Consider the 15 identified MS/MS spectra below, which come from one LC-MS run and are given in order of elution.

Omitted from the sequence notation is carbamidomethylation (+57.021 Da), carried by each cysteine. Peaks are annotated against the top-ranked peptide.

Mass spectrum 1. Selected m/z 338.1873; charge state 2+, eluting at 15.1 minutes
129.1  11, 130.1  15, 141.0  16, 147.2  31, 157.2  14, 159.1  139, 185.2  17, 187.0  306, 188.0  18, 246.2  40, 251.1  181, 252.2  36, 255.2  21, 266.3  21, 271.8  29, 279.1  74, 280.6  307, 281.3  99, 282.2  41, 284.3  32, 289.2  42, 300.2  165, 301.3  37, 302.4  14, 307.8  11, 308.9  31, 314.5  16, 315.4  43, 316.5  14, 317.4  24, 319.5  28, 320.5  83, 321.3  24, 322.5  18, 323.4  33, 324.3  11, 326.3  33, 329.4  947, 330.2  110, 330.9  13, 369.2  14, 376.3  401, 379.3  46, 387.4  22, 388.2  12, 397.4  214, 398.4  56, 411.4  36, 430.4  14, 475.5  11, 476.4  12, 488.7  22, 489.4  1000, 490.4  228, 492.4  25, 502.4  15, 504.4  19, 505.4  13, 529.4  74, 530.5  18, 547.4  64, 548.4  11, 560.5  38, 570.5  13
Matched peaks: {"147.2": "y1 +K", "289.2": "y3 +AA", "376.3": "y4 +S", "489.4": "y5 +L", "280.6": "y6²⁺ +A", "187.0": "b2 +DA", "300.2": "b3 +L", "387.4": "b4 +S", "529.4": "b6 +AA", "159.1": "a2", "329.4": "p-H2O²⁺", "490.4": "y5 M+1", "530.5": "b6 M+1"}
Proposed peptide: DALSAAK (fairly confident)
Monoisotopic mass: 674.3599 Da | Explained intensity: 67% | Neutral mass: 674.360 Da | Order not fixed by the main ion series: none

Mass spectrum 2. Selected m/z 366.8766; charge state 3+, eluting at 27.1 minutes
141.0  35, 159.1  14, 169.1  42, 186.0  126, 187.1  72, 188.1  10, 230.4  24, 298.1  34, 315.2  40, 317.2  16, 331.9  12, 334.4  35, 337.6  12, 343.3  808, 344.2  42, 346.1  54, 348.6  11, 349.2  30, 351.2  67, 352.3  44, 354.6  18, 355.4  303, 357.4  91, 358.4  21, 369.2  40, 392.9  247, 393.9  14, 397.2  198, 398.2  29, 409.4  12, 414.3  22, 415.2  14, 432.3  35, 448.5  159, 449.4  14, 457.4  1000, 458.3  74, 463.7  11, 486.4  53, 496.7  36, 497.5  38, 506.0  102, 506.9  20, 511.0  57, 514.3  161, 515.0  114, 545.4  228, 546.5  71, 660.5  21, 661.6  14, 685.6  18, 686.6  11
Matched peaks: {"343.3": "y6²⁺", "392.9": "y7²⁺ +V", "457.4": "y8²⁺ +E", "514.3": "y9²⁺ +N", "186.0": "b2 +AN", "315.2": "b3 +E", "414.3": "b4 +V", "169.1": "b2-NH3", "298.1": "b3-NH3", "397.2": "b4-NH3", "398.2": "b4-NH3 M+1"}
Proposed peptide: ANEVPEAIKK (confident)
Monoisotopic mass: 1097.6081 Da | Explained intensity: 57% | Neutral mass: 1097.608 Da | Order not fixed by the main ion series: P5-K10

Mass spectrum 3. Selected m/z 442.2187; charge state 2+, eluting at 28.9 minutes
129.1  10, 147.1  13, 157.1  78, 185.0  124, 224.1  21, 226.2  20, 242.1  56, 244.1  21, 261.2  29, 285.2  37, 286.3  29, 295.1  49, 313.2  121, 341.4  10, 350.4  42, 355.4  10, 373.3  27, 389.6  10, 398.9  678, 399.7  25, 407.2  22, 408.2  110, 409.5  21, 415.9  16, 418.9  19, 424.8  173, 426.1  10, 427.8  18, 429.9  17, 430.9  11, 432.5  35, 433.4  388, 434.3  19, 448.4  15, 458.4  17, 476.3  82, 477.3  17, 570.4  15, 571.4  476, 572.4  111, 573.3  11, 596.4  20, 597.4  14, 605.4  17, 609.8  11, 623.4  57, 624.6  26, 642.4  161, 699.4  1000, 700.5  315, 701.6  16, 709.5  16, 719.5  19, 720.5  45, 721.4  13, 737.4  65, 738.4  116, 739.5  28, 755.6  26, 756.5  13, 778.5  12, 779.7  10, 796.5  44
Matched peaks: {"261.2": "y2 +NK", "408.2": "y3 +F", "571.4": "y4 +Y", "642.4": "y5 +A", "699.4": "y6 +G", "350.4": "y6²⁺", "796.5": "y7 +P", "398.9": "y7²⁺", "185.0": "b2 +SP", "242.1": "b3 +G", "313.2": "b4 +A", "476.3": "b5 +Y", "623.4": "b6 +F", "737.4": "b7 +N", "224.1": "b3-H2O", "295.1": "b4-H2O", "720.5": "b7-NH3", "285.2": "a4", "433.4": "p-H2O²⁺", "477.3": "b5 M+1", "572.4": "y4 M+1", "624.6": "b6 M+1", "700.5": "y6 M+1", "721.4": "b7-NH3 M+1"}
Proposed peptide: SPGAYFNK (confident)
Monoisotopic mass: 882.4236 Da | Explained intensity: 80% | Neutral mass: 882.423 Da | Order not fixed by the main ion series: none

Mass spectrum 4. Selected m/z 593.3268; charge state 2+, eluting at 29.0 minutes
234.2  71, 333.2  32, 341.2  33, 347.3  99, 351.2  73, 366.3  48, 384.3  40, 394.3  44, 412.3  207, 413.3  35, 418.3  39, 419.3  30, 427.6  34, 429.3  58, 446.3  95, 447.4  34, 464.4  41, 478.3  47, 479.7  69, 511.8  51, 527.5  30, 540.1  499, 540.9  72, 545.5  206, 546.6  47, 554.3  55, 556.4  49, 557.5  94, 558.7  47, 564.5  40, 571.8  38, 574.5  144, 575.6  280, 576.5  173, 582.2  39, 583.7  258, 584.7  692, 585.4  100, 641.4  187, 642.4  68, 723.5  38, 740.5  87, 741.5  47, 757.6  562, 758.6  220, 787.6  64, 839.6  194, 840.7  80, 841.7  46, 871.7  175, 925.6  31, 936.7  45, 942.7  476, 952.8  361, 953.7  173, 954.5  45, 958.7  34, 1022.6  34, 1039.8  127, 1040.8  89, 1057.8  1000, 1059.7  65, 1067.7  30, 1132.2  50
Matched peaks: {"234.2": "y2 +SK", "347.3": "y3 +L", "446.3": "y4 +V", "545.5": "y5 +V", "757.6": "y7 +PD", "871.7": "y8 +N", "942.7": "y9 +A", "1057.8": "y10 +D", "641.4": "b6", "740.5": "b7 +V", "839.6": "b8 +V", "952.8": "b9 +L", "1039.8": "b10 +S", "527.5": "y5-H2O", "925.6": "y9-NH3", "412.3": "b4-NH3", "723.5": "b7-NH3", "1022.6": "b10-NH3", "584.7": "p-H2O²⁺", "413.3": "b4-NH3 M+1", "447.4": "y4 M+1", "546.6": "y5 M+1", "642.4": "b6 M+1", "741.5": "b7 M+1", "758.6": "y7 M+1", "840.7": "b8 M+1", "953.7": "b9 M+1", "1040.8": "b10 M+1"}
Proposed peptide: KDANPDVVLSK (confident)
Monoisotopic mass: 1184.6401 Da | Explained intensity: 65% | Neutral mass: 1184.639 Da | Order not fixed by the main ion series: P5-D6

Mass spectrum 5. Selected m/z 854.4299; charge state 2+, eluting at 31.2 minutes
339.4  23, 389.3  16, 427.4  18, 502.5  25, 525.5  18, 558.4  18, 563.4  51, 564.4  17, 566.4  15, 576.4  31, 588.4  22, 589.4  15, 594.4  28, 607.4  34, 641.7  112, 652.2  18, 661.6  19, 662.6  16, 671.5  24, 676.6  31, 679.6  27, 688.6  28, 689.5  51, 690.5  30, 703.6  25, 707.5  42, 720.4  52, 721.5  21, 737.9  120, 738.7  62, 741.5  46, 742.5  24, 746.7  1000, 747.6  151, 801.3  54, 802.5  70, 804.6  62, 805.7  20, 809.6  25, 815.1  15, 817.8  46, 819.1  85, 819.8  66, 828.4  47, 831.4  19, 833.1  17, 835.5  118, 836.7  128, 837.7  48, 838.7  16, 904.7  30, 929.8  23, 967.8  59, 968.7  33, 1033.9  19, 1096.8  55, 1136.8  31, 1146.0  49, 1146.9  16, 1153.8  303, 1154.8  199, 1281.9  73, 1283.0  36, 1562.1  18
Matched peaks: {"563.4": "y5", "676.6": "y6 +I", "804.6": "y8 +GA", "967.8": "y9 +Y", "1096.8": "y10 +E", "1153.8": "y11 +G", "1281.9": "y12 +K", "641.7": "y12²⁺", "746.7": "y14²⁺ +PI", "741.5": "b7", "904.7": "b8 +Y", "1146.0": "b11 +GAI", "1562.1": "b15", "1136.8": "y11-NH3", "594.4": "b6-H2O", "564.4": "y5 M+1", "742.5": "b7 M+1", "805.7": "y8 M+1", "968.7": "y9 M+1", "1146.9": "b11 M+1", "1154.8": "y11 M+1", "1283.0": "y12 M+1"}
Proposed peptide: TDPIKGEYGAISNSQK (confident)
Monoisotopic mass: 1706.8475 Da | Explained intensity: 57% | Neutral mass: 1706.845 Da | Order not fixed by the main ion series: T1-D2, P3-I4, G9-A10, S12-Q15

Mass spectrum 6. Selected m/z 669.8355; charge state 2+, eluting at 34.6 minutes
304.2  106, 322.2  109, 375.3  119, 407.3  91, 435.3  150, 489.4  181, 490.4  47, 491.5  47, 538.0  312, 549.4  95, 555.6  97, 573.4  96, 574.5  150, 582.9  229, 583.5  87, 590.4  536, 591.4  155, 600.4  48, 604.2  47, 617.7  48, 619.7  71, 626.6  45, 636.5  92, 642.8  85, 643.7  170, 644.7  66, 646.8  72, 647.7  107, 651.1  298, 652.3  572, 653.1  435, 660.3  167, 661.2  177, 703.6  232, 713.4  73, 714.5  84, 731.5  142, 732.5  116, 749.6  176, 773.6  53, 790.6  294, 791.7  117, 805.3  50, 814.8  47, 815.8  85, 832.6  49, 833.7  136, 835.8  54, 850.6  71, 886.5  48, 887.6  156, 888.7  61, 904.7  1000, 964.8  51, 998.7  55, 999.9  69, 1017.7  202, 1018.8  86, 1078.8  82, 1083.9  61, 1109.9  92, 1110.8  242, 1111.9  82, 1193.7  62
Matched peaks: {"375.3": "y3 +NNK", "489.4": "y4 +N", "590.4": "y5 +T", "703.6": "y6 +L", "790.6": "y7 +S", "904.7": "y8 +N", "1017.7": "y9 +I", "582.9": "y10²⁺ +F", "626.6": "y11²⁺ +S", "322.2": "b3 +SSF", "435.3": "b4 +I", "549.4": "b5 +N", "636.5": "b6 +S", "749.6": "b7 +L", "850.6": "b8 +T", "964.8": "b9 +N", "1078.8": "b10 +N", "573.4": "y5-NH3", "773.6": "y7-NH3", "886.5": "y8-H2O", "887.6": "y8-NH3", "999.9": "y9-H2O", "304.2": "b3-H2O", "731.5": "b7-H2O", "832.6": "b8-H2O", "833.7": "b8-NH3", "407.3": "a4", "661.2": "p-H2O²⁺", "490.4": "y4 M+1", "591.4": "y5 M+1", "791.7": "y7 M+1", "888.7": "y8-NH3 M+1", "1018.8": "y9 M+1"}
Proposed peptide: SSFINSLTNNNK (confident)
Monoisotopic mass: 1337.6575 Da | Explained intensity: 57% | Neutral mass: 1337.656 Da | Order not fixed by the main ion series: N11-K12

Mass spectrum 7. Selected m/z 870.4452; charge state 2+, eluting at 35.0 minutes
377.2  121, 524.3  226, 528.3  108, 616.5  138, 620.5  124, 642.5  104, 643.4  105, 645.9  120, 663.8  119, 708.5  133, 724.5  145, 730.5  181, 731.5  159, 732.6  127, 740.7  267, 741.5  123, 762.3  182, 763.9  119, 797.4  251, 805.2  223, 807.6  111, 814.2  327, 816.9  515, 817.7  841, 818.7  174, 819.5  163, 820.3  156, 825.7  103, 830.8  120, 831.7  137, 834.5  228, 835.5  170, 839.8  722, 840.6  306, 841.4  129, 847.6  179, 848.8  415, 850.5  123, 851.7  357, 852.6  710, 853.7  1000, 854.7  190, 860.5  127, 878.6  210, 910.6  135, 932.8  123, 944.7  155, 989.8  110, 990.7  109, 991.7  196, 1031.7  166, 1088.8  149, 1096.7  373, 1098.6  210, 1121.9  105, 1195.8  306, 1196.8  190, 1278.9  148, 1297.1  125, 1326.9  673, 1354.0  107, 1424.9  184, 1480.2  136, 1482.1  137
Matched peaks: {"616.5": "y5", "730.5": "y6 +N", "1096.7": "y9 +NDH", "1195.8": "y10 +V", "814.2": "y14²⁺", "850.5": "y7-NH3", "740.7": "y13²⁺ or b7-H2O", "1196.8": "y10 M+1"}
Proposed peptide: IFGNIVNDHNIEQAR (fairly confident)
Monoisotopic mass: 1738.8751 Da | Explained intensity: 13% | Neutral mass: 1738.876 Da | Order not fixed by the main ion series: F2-I5, N7-H9, I11-R15

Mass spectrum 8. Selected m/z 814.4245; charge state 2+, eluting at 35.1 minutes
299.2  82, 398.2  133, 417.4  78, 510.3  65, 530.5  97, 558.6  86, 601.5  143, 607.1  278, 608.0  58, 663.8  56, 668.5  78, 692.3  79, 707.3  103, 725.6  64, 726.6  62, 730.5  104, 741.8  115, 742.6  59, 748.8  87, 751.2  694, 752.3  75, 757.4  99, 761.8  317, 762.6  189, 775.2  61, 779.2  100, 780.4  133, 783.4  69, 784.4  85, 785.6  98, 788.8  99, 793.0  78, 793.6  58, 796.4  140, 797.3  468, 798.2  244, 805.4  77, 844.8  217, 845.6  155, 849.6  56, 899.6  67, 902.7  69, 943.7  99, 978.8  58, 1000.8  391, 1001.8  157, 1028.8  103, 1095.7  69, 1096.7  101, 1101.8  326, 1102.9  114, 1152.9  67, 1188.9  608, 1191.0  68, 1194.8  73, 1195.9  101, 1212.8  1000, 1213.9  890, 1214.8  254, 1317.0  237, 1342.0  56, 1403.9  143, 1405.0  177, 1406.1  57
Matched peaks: {"849.6": "y9", "558.6": "y11²⁺ +HE", "1212.8": "y12 +P", "607.1": "y12²⁺", "757.4": "y15²⁺ +TTV", "779.2": "b7", "299.2": "b3-H2O", "398.2": "b4-H2O", "751.2": "a7", "805.4": "p-H2O²⁺", "1213.9": "y12 M+1"}
Proposed peptide: NTTVPHEVLGTFGAGK (fairly confident)
Monoisotopic mass: 1626.8366 Da | Explained intensity: 33% | Neutral mass: 1626.834 Da | Order not fixed by the main ion series: T2-V4, H6-E7, V8-K16

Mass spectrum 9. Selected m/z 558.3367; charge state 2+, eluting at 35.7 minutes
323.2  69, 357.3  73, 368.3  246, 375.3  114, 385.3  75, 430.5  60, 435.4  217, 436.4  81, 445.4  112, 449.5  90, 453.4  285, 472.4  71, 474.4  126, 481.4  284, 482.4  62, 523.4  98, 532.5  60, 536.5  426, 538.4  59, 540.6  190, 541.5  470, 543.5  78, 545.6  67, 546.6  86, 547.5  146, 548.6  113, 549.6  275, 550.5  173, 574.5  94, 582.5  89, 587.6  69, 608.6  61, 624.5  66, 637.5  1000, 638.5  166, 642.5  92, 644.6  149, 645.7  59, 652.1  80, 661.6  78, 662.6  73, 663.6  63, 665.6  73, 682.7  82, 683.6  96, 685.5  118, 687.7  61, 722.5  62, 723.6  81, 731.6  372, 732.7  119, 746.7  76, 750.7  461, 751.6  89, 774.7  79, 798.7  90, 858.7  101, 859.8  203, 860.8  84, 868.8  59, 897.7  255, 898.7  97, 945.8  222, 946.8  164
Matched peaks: {"474.4": "y4", "587.6": "y5 +I", "644.6": "y6 +G", "731.6": "y7 +S", "945.8": "y9 +DV", "385.3": "b4", "472.4": "b5 +S", "642.5": "b7 +GI", "868.8": "b9 +IL", "624.5": "b7-H2O", "549.6": "p-H2O²⁺", "645.7": "y6 M+1", "732.7": "y7 M+1", "946.8": "y9 M+1"}
Proposed peptide: VADVSGIILTK (fairly confident)
Monoisotopic mass: 1114.6598 Da | Explained intensity: 20% | Neutral mass: 1114.659 Da | Order not fixed by the main ion series: V1-A2, D3-V4, T10-K11

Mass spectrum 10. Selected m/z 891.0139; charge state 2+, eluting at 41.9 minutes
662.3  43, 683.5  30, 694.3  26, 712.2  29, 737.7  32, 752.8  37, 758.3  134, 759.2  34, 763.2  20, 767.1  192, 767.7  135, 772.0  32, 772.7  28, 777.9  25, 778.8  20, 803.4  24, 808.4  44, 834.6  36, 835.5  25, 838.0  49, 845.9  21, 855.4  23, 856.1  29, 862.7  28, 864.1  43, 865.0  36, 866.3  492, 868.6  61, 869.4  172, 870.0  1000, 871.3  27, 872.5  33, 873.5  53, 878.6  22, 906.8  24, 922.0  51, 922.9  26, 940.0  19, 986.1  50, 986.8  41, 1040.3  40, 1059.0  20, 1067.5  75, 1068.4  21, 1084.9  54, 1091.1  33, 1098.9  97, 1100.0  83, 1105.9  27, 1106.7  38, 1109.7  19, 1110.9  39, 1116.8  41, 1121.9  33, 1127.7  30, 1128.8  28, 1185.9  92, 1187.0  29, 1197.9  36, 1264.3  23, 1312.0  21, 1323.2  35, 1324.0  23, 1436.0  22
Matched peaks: {"1098.9": "y10", "1185.9": "y11 +S", "767.1": "y14²⁺ +PLH", "683.5": "b6", "758.3": "y7-NH3 or y14-H2O²⁺", "1100.0": "y10 M+1", "1187.0": "y11 M+1"}
Proposed peptide: TFPLHSPIIDSVTLIK (fairly confident)
Monoisotopic mass: 1780.0135 Da | Explained intensity: 16% | Neutral mass: 1780.013 Da | Order not fixed by the main ion series: T1-F2, P3-H5, P7-K16

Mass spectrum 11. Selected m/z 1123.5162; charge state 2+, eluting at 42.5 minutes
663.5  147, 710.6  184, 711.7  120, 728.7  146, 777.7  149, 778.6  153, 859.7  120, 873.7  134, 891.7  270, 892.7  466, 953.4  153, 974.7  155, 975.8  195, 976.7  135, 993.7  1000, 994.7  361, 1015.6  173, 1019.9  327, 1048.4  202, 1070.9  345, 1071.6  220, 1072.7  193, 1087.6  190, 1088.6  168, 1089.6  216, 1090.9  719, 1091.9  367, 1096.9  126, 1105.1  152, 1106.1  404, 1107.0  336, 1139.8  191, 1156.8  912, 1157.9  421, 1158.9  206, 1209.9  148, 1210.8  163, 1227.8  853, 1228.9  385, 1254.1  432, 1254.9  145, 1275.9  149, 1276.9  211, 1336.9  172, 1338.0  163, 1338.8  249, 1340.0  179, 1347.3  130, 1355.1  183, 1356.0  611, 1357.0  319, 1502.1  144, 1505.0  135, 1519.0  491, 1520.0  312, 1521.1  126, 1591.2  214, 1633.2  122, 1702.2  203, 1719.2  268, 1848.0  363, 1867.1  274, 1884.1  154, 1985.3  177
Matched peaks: {"663.5": "y5", "777.7": "y6 +N", "892.7": "y7 +D", "993.7": "y8 +T", "1156.8": "y9 +Y", "1227.8": "y10 +A", "1356.0": "y11 +Q", "1519.0": "y12 +Y", "1719.2": "y14 +SL", "1848.0": "y15 +E", "728.7": "b7", "891.7": "b8 +Y", "1019.9": "b9 +Q", "1090.9": "b10 +A", "1254.1": "b11 +Y", "1355.1": "b12 +T", "975.8": "y8-H2O", "1139.8": "y9-NH3", "1209.9": "y10-H2O", "1210.8": "y10-NH3", "1338.8": "y11-NH3", "1502.1": "y12-NH3", "710.6": "b7-H2O", "873.7": "b8-H2O", "1336.9": "b12-H2O", "1867.1": "b16-H2O", "976.7": "y8-H2O M+1", "994.7": "y8 M+1", "1091.9": "b10 M+1", "1157.9": "y9 M+1", "1228.9": "y10 M+1", "1254.9": "b11 M+1", "1338.0": "b12-H2O M+1", "1340.0": "y11-NH3 M+1", "1357.0": "y11 M+1", "1520.0": "y12 M+1"}
Proposed peptide: DALVESLYQAYTDNDWTNK (confident)
Monoisotopic mass: 2245.0175 Da | Explained intensity: 70% | Neutral mass: 2245.018 Da | Order not fixed by the main ion series: D1-V4, S6-L7, D15-K19

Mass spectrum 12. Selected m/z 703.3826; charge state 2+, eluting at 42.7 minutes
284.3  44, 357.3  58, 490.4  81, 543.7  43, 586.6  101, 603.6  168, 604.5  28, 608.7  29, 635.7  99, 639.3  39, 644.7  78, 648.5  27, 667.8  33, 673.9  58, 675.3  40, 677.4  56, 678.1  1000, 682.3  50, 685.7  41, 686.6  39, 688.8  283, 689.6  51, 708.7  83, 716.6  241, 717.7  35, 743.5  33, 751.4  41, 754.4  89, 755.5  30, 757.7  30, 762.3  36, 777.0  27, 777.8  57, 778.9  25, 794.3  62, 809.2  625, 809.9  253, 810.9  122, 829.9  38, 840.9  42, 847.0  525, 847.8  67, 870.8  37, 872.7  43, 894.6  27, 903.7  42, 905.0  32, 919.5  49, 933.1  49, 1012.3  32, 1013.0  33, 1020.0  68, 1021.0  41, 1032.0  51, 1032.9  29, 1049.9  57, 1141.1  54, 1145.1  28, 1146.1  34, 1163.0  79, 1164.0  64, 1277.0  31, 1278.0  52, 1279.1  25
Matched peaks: {"543.7": "y5", "644.7": "y6 +T", "757.7": "y7 +L", "905.0": "y8 +F", "1020.0": "y9 +D", "1049.9": "b10", "1163.0": "b11 +L", "1021.0": "y9 M+1", "1164.0": "b11 M+1"}
Proposed peptide: GTDIDFLTSVLPK (fairly confident)
Monoisotopic mass: 1404.7500 Da | Explained intensity: 8% | Neutral mass: 1404.751 Da | Order not fixed by the main ion series: G1-I4, S9-V10, P12-K13

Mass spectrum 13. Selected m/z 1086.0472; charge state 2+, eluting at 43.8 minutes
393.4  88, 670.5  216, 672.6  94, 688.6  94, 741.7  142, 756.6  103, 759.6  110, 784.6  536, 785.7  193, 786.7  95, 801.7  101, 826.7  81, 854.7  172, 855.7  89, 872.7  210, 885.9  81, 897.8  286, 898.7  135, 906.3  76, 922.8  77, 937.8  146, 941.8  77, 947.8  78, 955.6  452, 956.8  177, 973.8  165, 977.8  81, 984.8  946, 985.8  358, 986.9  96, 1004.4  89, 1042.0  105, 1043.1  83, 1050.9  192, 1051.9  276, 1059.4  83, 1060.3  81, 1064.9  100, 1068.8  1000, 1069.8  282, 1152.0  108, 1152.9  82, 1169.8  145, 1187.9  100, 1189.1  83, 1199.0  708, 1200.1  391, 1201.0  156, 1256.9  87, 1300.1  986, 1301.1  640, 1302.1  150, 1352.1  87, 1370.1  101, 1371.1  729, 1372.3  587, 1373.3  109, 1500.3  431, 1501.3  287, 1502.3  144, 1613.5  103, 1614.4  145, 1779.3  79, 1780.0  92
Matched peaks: {"393.4": "y3 +FVK", "670.5": "y5 +NY", "784.6": "y6 +N", "897.8": "y7 +L", "984.8": "y8 +S", "1199.0": "y10 +IT", "1300.1": "y11 +T", "1371.1": "y12 +A", "672.6": "b6", "801.7": "b7 +E", "872.7": "b8 +A", "973.8": "b9 +T", "1187.9": "b11 +IT", "1779.3": "b16", "854.7": "b8-H2O", "955.6": "b9-H2O", "1169.8": "b11-H2O", "1256.9": "b12-H2O", "1370.1": "b13-H2O", "1068.8": "b10-H2O or y9-NH3", "785.7": "y6 M+1", "898.7": "y7 M+1", "985.8": "y8 M+1", "1189.1": "b11 M+1", "1200.1": "y10 M+1", "1301.1": "y11 M+1", "1372.3": "y12 M+1"}
Proposed peptide: ISQDDLEATITSLNNYFVK (confident)
Monoisotopic mass: 2170.0794 Da | Explained intensity: 67% | Neutral mass: 2170.080 Da | Order not fixed by the main ion series: I1-L6, I10-T11, N15-Y16, F17-K19

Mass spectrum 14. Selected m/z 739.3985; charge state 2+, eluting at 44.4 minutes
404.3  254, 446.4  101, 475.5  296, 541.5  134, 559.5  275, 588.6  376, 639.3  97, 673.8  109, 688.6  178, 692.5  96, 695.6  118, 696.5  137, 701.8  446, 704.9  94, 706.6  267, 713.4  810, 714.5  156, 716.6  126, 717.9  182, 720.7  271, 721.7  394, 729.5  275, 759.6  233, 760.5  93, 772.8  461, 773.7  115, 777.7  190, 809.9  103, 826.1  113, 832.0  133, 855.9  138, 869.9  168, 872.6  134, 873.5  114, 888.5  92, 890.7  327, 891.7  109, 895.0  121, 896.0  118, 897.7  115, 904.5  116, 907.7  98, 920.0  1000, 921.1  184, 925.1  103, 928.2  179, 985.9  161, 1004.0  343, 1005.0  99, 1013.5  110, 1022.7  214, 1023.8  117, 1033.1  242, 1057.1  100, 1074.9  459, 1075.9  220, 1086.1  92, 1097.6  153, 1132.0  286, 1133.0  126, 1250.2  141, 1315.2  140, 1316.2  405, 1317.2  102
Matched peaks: {"475.5": "y5", "588.6": "y6 +I", "701.8": "y7 +L", "772.8": "y8 +A", "920.0": "y9 +F", "1033.1": "y10 +L", "446.4": "b5", "559.5": "b6 +L", "706.6": "b7 +F", "777.7": "b8 +A", "890.7": "b9 +L", "1004.0": "b10 +I", "1074.9": "b11 +A", "1132.0": "b12 +G", "541.5": "b6-H2O", "688.6": "b7-H2O", "759.6": "b8-H2O", "985.9": "b10-H2O", "760.5": "b8-H2O M+1", "773.7": "y8 M+1", "891.7": "b9 M+1", "921.1": "y9 M+1", "1005.0": "b10 M+1", "1075.9": "b11 M+1", "1133.0": "b12 M+1"}
Proposed peptide: GGDDTLFALIAGTVK (confident)
Monoisotopic mass: 1476.7824 Da | Explained intensity: 51% | Neutral mass: 1476.782 Da | Order not fixed by the main ion series: G1-T5, T13-K15

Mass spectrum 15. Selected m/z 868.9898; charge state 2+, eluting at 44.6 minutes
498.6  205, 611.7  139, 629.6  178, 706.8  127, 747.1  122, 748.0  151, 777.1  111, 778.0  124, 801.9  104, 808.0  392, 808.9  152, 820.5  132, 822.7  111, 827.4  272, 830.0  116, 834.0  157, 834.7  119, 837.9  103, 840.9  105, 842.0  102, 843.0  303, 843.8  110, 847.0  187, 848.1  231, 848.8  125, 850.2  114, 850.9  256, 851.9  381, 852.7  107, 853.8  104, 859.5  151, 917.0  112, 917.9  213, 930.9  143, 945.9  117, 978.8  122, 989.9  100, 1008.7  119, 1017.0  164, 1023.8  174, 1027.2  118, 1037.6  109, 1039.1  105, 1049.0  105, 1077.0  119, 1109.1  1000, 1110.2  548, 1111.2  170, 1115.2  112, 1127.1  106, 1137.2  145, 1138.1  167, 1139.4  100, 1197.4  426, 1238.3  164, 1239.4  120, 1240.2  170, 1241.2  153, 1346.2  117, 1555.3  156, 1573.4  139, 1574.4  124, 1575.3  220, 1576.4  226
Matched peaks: {"498.6": "y4", "611.7": "y5 +L", "808.0": "y7 +PV", "1109.1": "y10 +PFG", "629.6": "b5", "930.9": "b8 +PFG", "808.9": "y7 M+1", "1110.2": "y10 M+1"}
Proposed peptide: LAWEEPFGPVLPIIR (fairly confident)
Monoisotopic mass: 1735.9661 Da | Explained intensity: 24% | Neutral mass: 1735.965 Da | Order not fixed by the main ion series: L1-E5, P6-G8, P9-V10, P12-R15

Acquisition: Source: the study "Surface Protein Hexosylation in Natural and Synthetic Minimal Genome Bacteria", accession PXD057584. The study covers Mycoplasmoides genitalium G37 and Mycoplasma mycoides subsp. capri str. GM12. The study tests whether the surface protein hexosylation system, which uses hexoses cleaved from exogenous oligosaccharides, is conserved in minimal-genome mycoplasmas, including the synthetic minimal bacterium JCVI-Syn3A. Membrane-enriched proteins were digested and analysed by LC-MS/MS to find hexosylated peptides and sites. Experimental condition: strain: JCVI-Syn3A; material: membrane-enriched cell fraction; genotype: synthetic minimal genome; medium: SP4 medium with 3 mg/mL maltose; time: stationary phase; extract: trypsin/Lys-C digest, C18 cleanup. Proteins were subjected to digestion with trypsin. Tandem mass spectra were obtained on LTQ Orbitrap Velos Pro. Fragment m/z values are accurate only to about 0.5.